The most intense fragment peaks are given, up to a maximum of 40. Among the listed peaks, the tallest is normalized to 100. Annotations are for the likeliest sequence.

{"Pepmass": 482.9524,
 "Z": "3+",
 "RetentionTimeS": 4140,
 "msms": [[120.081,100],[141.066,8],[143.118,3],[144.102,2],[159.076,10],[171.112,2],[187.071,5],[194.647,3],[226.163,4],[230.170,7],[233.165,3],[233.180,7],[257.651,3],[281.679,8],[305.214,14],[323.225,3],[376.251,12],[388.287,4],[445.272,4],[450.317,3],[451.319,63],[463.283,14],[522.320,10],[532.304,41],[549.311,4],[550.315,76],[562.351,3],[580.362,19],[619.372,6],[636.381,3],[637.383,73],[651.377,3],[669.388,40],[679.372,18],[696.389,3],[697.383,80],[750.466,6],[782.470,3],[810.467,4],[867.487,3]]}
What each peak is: 451.32 [y(1)]; 226.16 [y(1)(2+)]; 580.36 [y(2)]; 637.38 [y(3)]; 750.47 [y(4)]; 376.25 [b(1)]; 463.28 [b(2)]; 550.32 [b(3)]; 697.38 [b(4)]; 810.47 [b(5)]; 867.49 [b(6)]; 562.35 [y(2)-18]; 281.68 [y(2)-18(2+)]; 619.37 [y(3)-18]; 445.27 [b(2)-18]; 532.30 [b(3)-18]; 679.37 [b(4)-18]; 522.32 [a(3)]; 669.39 [a(4)]; 782.47 [a(5)]; 143.12 [internal LG-28]; 159.08 [internal GE-28]; 171.11 [internal LG]; 187.07 [internal GE]; 120.08 [imm(F)]; 305.21 [intact tag]
Best hit: (+304.21)-ASSFLGEK(+304.21) (confidence 0.99)
Chemical formula: C53[13C]14H109N11[15N]4O19; Theoretical neutral mass: 1445.8375 Da; Error: -1.5 ppm; Cleavages seen: 7 of 7; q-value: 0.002; Organism: Homo sapiens; Observed mass: 1445.835 Da; Residues whose order the peaks leave open: none

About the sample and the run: This one is from Homo sapiens. Proteins were subjected to digestion with trypsin. Precursors were fragmented using HCD; instrument: Orbitrap Exploris 480.